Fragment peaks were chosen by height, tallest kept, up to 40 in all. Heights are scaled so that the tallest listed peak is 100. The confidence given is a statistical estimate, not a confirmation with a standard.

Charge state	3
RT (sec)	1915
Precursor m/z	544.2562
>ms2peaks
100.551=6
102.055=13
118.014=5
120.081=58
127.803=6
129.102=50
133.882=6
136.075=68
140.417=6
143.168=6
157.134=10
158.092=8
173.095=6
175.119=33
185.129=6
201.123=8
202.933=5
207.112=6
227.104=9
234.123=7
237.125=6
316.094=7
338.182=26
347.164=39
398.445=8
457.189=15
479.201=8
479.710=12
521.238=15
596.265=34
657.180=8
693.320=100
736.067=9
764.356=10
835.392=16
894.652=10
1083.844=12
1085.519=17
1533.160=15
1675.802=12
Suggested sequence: YKNNFEAAPEEYR, 99%
Error: +2.7 ppm | Intensity explained: 59% | Bond coverage: 6 of 12 | From protein: HDOD domain-containing protein (TPE_2293, S5ZQ42) | Protein positions: 427-439
Fragment annotation: 102.055 (imm(E)), 120.081 (imm(F)), 136.075 (imm(Y)), 158.092 (y1-NH3), 175.119 (y1), 227.104 (int(PE)), 338.182 (y2), 347.164 (y5++), 596.265 (y4), 693.320 (y5), 764.356 (y6), 835.392 (y7)

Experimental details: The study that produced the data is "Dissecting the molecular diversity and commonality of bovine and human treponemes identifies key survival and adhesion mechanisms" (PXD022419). Sample conditions: organism: Treponema pedis; material: cell pellet. Digestion protease: trypsin. Spectra from Q Exactive.